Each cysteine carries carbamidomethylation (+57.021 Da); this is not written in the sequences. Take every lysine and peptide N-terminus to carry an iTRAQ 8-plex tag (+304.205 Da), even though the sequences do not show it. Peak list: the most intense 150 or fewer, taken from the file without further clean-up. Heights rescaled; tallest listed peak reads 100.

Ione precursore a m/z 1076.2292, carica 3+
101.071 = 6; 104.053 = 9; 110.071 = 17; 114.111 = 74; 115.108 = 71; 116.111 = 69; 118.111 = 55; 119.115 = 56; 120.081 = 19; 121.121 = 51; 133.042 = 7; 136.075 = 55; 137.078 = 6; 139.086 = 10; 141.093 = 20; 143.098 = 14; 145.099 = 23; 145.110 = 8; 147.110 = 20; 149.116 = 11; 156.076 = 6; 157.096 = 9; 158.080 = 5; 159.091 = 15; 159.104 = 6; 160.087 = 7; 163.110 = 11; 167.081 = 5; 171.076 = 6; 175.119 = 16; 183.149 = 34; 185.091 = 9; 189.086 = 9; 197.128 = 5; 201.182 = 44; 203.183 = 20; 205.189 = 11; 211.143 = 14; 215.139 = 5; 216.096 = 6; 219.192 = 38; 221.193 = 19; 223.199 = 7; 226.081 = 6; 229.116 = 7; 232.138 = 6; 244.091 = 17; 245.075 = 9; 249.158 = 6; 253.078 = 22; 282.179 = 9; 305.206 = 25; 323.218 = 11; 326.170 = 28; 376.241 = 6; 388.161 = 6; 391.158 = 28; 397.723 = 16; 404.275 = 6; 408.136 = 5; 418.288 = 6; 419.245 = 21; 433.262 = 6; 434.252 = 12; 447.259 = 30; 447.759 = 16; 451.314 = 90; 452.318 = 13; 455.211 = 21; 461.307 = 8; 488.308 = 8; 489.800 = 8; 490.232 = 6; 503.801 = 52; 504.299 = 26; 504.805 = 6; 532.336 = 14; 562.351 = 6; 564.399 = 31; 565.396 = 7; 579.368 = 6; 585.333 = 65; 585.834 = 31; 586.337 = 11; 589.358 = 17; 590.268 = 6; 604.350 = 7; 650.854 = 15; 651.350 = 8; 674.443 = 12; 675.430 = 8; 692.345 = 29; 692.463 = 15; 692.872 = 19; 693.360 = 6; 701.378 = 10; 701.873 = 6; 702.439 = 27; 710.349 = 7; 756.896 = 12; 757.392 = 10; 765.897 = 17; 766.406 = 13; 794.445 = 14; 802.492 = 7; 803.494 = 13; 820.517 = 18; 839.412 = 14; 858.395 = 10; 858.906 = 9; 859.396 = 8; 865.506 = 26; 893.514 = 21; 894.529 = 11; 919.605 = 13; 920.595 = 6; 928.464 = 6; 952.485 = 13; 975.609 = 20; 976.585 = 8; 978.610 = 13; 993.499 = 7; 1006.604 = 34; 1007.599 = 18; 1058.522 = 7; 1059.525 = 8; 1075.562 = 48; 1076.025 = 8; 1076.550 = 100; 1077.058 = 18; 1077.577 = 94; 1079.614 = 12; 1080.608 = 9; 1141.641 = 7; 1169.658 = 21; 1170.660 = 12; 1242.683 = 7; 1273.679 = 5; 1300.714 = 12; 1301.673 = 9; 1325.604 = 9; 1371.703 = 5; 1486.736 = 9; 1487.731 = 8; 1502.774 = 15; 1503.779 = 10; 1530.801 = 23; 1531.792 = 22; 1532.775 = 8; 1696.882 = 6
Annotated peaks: [(101.071, "Imm-Q"), (104.053, "Imm-M"), (114.111, "tag reporter"), (115.108, "tag reporter"), (116.111, "tag reporter"), (118.111, "tag reporter"), (119.115, "tag reporter"), (121.121, "tag reporter"), (133.042, "Imm-C(cam)"), (136.075, "Imm-Y"), (137.078, "Imm-Y isotope"), (183.149, "int PI-28"), (211.143, "int PI"), (229.116, "int EV"), (245.075, "int DE"), (326.170, "int PID"), (388.161, "int CVQ"), (397.723, "b4^2+"), (408.136, "int DEY"), (447.259, "b5^2+"), (447.759, "b5^2+ isotope"), (451.314, "y1"), (452.318, "y1 isotope"), (455.211, "int EPID"), (461.307, "b1"), (503.801, "b6^2+"), (504.299, "b6^2+ isotope"), (504.805, "b6^2+ 2nd isotope"), (564.399, "y2"), (585.333, "b7^2+"), (585.834, "b7^2+ isotope"), (586.337, "b7^2+ 2nd isotope"), (650.854, "b8^2+"), (651.350, "b8^2+ isotope"), (675.430, "y3-17"), (692.463, "y3"), (692.872, "b9-17^2+"), (701.378, "b9^2+"), (701.873, "b9^2+ isotope"), (756.896, "b10-18^2+"), (757.392, "b10-18^2+ isotope"), (765.897, "b10^2+"), (766.406, "b10^2+ isotope"), (794.445, "b4"), (803.494, "y4-17"), (820.517, "y4"), (893.514, "b5"), (928.464, "b13^2+"), (1006.604, "b6"), (1007.599, "b6 isotope"), (1079.614, "y6"), (1169.658, "b7"), (1170.660, "b7 isotope"), (1242.683, "y7"), (1300.714, "b8"), (1371.703, "y8"), (1486.736, "y9"), (1487.731, "y9 isotope"), (1530.801, "b10"), (1531.792, "b10 isotope"), (1696.882, "y11")]
Best match: RGFEVIYMTEPIDEYCVQQLK - 99%
Molecular formula: C131[13C]14H228N34[15N]2O42S2
Calculated mass: 3225.6664 Da
Explained intensity: 52%
Cleavages seen: 16 of 20
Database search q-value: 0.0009
Neutral mass: 3225.666 Da
Residues the ladder does not order: G2-E4, P11-I12, C16-V17

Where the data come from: Species of origin: Penaeus vannamei. Conditions of this sample: material: hepatopancreas; treatment: white spot syndrome virus infection; time: 12 h post infection. Enzyme used for proteolysis: trypsin. Instrument of acquisition: Q Exactive HF.